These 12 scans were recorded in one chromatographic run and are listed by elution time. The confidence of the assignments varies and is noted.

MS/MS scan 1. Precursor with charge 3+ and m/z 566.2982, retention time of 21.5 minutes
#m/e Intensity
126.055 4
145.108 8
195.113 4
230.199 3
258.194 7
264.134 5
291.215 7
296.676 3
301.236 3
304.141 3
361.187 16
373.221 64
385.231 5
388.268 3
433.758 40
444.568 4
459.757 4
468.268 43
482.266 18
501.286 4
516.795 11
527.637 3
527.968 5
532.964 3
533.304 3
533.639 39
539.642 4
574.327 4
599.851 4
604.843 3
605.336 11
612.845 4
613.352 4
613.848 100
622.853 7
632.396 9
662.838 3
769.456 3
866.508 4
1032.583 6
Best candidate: [+144.1021]-LDPPPS[+79.9663]PHANRK[+144.1021]
Assignment confidence: probable, 95%
Labelled peaks: y1 (291.22) | y4 (632.40) | y5 (769.46) | y5^2 (385.23) | y6 (866.51) | y6^2 (433.76) | y10^2 (662.84) | b1 (258.19) | b2 (373.22) | y7-H3PO4^2 (468.27) | y8-H3PO4 (1032.58) | y8-H3PO4^2 (516.80) | y10-H3PO4^2 (613.85) | a1 (230.20) | precursor-H3PO4^3 (533.64) | internal PP (195.11) | tag ion (145.11)

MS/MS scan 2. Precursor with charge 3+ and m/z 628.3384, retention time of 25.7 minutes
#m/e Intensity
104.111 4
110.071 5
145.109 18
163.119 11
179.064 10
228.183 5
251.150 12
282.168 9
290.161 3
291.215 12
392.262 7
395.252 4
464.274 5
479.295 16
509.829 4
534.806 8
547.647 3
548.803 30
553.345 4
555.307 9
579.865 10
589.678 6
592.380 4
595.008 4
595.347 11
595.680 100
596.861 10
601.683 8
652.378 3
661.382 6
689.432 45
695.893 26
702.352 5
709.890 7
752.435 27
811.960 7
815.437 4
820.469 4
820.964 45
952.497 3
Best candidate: [+144.1021]-HLS[+79.9663]ESSGK[+144.1021]PLSTK[+144.1021]
Assignment confidence: probable, 85%
Other candidates: [+144.1021]-HLSES[+79.9663]SGK[+144.1021]PLSTK[+144.1021] (unlikely, 10%)
The peaks do not settle the modification site.
Labelled peaks (first sequence): y1 (291.22) | y2 (392.26) | y3 (479.30) | y4 (592.38) | y5 (689.43) | y7^2 (509.83) | y8^2 (553.35) | y9^2 (596.86) | y10^2 (661.38) | b1 (282.17) | b2 (395.25) | y10-H2O^2 (652.38) | y11-H3PO4^2 (695.89) | y12-H3PO4^2 (752.44) | b3-H3PO4 (464.27) | b8-H3PO4^2 (548.80) | precursor-H3PO4^3 (595.68) | imm(H) (110.07) | tag ion (145.11)

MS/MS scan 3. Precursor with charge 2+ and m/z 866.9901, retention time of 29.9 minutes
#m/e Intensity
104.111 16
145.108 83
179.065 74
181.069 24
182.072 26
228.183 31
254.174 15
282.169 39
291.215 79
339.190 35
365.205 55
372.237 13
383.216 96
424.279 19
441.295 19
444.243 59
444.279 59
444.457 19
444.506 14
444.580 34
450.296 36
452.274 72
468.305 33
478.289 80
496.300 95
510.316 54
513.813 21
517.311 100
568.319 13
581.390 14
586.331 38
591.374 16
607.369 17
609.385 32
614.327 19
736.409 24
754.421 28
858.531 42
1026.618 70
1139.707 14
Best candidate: [+144.1021]-HTIIPAK[+144.1021]S[+79.9663]PEK[+144.1021]
Assignment confidence: confident, 98%
Labelled peaks: y1 (291.22) | y3 (517.31) | b1 (282.17) | b2 (383.22) | b3 (496.30) | b4 (609.39) | y4-H3PO4 (586.33) | y5-H3PO4 (858.53) | y7-H3PO4 (1026.62) | y7-H3PO4^2 (513.81) | y8-H3PO4 (1139.71) | b2-H2O (365.21) | b3-H2O (478.29) | b4-H2O (591.37) | a1 (254.17) | a3 (468.31) | a4 (581.39) | internal PAK[+144.1021] (441.30) | tag ion (145.11)

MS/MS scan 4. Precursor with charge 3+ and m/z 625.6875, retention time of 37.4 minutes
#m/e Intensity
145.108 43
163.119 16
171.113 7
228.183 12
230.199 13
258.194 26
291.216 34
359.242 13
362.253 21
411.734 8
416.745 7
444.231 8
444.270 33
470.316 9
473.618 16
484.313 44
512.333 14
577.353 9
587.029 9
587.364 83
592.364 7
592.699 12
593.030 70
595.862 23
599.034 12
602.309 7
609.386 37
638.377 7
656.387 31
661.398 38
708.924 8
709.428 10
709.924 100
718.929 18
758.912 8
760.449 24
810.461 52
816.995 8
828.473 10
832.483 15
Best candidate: [+144.1021]-ITPPAAK[+144.1021]PGS[+79.9663]PQAK[+144.1021]
Assignment confidence: confident, 98%
Labelled peaks: y1 (291.22) | y2 (362.25) | y4 (587.36) | y12^2 (758.91) | b1 (258.19) | b2 (359.24) | b7^2 (484.31) | y5-H3PO4 (656.39) | y7-H3PO4 (810.46) | y9-H3PO4^2 (577.35) | y11-H3PO4^2 (661.40) | y12-H3PO4^2 (709.92) | y13-H3PO4^2 (760.45) | b10-H3PO4^2 (595.86) | a1 (230.20) | precursor-H3PO4^3 (593.03) | internal PAAK[+144.1021] (512.33) | internal PPAAK[+144.1021] (609.39) | tag ion (145.11)

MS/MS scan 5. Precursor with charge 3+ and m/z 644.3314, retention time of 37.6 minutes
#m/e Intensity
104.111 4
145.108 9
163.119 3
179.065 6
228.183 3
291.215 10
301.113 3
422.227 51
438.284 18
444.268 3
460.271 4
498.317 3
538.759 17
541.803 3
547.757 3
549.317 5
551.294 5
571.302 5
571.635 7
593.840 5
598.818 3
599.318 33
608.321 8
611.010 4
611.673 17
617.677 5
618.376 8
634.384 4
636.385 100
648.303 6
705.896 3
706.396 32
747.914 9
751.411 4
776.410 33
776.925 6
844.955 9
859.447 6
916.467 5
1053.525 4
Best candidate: [+144.1021]-HGT[+79.9663]PQK[+144.1021]YDPTFK[+144.1021]
Assignment confidence: confident, 99%
Labelled peaks: y1 (291.22) | y2 (438.28) | y4 (636.39) | y5 (751.41) | y7^2 (593.84) | y9^2 (706.40) | b8^2 (648.30) | y4-H2O (618.38) | y10-H3PO4^2 (747.91) | b3-H3PO4 (422.23) | b6-H3PO4^2 (460.27) | b7-H3PO4^2 (541.80) | b8-H3PO4^2 (599.32) | precursor-H3PO4^3 (611.67) | internal PQK[+144.1021] (498.32) | internal K[+144.1021]YD (551.29) | internal PQK[+144.1021]YD (776.41) | tag ion (145.11)

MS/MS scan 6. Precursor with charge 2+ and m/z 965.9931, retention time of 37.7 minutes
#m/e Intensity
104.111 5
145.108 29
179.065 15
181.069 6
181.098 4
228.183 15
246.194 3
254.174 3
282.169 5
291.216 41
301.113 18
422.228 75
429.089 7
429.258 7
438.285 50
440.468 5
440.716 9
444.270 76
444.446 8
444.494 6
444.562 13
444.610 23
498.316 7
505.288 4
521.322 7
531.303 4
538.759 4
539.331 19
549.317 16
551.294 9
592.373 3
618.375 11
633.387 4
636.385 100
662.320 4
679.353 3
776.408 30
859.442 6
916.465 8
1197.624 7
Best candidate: [+144.1021]-HGT[+79.9663]PQK[+144.1021]YDPTFK[+144.1021]
Assignment confidence: probable, 95%
Labelled peaks: y1 (291.22) | y2 (438.29) | y3 (539.33) | y4 (636.39) | b1 (282.17) | y3-H2O (521.32) | y4-H2O (618.38) | b3-H3PO4 (422.23) | b8-H3PO4 (1197.62) | a1 (254.17) | internal PQK[+144.1021] (498.32) | internal K[+144.1021]YD (551.29) | internal QK[+144.1021]YD (679.35) | internal PQK[+144.1021]YD (776.41) | tag ion (145.11)

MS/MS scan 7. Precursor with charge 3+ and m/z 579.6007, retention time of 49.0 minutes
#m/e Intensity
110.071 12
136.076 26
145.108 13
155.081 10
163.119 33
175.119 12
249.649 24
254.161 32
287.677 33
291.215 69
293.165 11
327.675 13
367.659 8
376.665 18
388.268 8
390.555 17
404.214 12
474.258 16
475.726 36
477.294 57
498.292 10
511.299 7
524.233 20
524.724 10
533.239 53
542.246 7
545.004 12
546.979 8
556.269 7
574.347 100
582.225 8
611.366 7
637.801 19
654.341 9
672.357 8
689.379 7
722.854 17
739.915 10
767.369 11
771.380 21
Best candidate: [+144.1021]-RQS[+79.9663]SSYDDPWK[+144.1021]
Assignment confidence: likely, 70%
Labelled peaks: y1 (291.22) | y2 (477.29) | y3 (574.35) | y3^2 (287.68) | y4 (689.38) | b8^2 (582.23) | b3-H3PO4 (498.29) | b3-H3PO4^2 (249.65) | b4-H3PO4^2 (293.17) | b5-H3PO4 (672.36) | b5-H2O^2 (376.67) | b7-H3PO4^2 (475.73) | b8-H3PO4^2 (533.24) | imm(Y) (136.08) | tag ion (145.11)

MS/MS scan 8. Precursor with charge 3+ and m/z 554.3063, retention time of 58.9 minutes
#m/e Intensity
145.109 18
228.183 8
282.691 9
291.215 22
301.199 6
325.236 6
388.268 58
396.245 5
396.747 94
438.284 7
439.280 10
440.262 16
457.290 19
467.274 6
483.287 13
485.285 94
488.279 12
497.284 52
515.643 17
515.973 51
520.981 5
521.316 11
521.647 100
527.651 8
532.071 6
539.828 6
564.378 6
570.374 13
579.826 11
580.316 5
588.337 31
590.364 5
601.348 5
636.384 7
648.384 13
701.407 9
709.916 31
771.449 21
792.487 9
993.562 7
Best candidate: [+144.1021]-FK[+144.1021]IDSNIS[+79.9663]PK[+144.1021]
Assignment confidence: confident, 98%
Labelled peaks: y1 (291.22) | y2 (388.27) | b2 (564.38) | b2^2 (282.69) | b4 (792.49) | b4^2 (396.75) | b5^2 (440.26) | b6 (993.56) | b6^2 (497.28) | y3-H3PO4 (457.29) | y4-H3PO4 (570.37) | y6-H3PO4 (771.45) | y9-H3PO4^2 (636.38) | b6-H2O^2 (488.28) | b8-H3PO4^2 (588.34) | precursor-H3PO4^3 (521.65) | tag ion (145.11)

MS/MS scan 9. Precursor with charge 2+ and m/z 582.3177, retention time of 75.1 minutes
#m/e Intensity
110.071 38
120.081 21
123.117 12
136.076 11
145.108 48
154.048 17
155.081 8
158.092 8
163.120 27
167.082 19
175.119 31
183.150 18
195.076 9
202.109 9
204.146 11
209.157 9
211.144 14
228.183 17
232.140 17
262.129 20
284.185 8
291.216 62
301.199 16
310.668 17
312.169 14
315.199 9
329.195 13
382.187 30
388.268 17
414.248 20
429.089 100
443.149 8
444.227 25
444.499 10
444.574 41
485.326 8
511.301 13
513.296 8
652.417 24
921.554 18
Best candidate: no reliable match

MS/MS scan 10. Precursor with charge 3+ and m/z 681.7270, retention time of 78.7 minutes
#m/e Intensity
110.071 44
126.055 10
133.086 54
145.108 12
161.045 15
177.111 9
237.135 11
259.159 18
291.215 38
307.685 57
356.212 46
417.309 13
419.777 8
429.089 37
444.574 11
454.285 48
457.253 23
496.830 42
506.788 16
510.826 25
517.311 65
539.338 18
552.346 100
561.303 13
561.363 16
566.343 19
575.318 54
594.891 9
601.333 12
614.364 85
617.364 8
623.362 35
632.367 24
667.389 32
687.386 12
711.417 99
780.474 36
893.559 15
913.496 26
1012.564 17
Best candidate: [+144.1021]-K[+144.1021]PPNLS[+79.9663]ITIPPPEK[+144.1021]
Assignment confidence: probable, 95%
Labelled peaks: y1 (291.22) | y3 (517.31) | y3^2 (259.16) | y4 (614.36) | y4^2 (307.69) | y5 (711.42) | y5^2 (356.21) | b1 (417.31) | b5^2 (419.78) | b6-H3PO4^2 (454.29) | b7-H3PO4^2 (510.83) | b8-H2O^2 (601.33) | tag ion (145.11)

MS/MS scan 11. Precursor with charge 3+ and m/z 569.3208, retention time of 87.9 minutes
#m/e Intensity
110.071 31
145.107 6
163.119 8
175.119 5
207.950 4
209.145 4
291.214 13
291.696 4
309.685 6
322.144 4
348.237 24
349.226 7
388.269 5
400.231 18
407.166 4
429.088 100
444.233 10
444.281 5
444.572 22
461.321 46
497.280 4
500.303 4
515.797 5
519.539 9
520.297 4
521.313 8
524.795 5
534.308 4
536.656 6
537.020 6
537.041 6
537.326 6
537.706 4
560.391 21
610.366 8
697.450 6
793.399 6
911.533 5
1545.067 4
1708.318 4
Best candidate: [+144.1021]-SVS[+79.9663]PLLSTHVLGK[+144.1021]
Assignment confidence: probable, 90%
Other candidates: [+144.1021]-S[+79.9663]VSPLLSTHVLGK[+144.1021] (unlikely, 5%)
The peaks do not settle the modification site.
Labelled peaks (first sequence): y1 (291.21) | y2 (348.24) | y3 (461.32) | y4 (560.39) | y5 (697.45) | y5^2 (349.23) | b3-H3PO4 (400.23) | b4-H3PO4 (497.28) | b5-H3PO4 (610.37) | b8-H3PO4 (911.53) | b9-H3PO4^2 (524.80) | imm(H) (110.07) | tag ion (145.11)

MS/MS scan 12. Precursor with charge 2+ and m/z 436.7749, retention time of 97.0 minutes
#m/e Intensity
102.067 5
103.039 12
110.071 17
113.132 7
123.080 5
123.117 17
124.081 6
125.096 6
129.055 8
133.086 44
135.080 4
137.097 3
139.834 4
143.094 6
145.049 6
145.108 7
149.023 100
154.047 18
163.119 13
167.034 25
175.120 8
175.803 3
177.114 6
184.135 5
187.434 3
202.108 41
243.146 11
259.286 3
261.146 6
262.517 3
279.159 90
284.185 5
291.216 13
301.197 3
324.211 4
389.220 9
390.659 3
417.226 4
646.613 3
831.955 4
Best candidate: none found

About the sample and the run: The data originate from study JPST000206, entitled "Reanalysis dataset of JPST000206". The specimen is from Homo sapiens. Sample conditions: strain: HCT116; material: cells; extract: IMAC phosphopeptide enrichment; itraq mix: metastatic clone (116, 117) and non-metastatic parent clone (114, 115). Proteins were proteolysed with trypsin. Mass spectrometer used: LTQ Orbitrap Velos.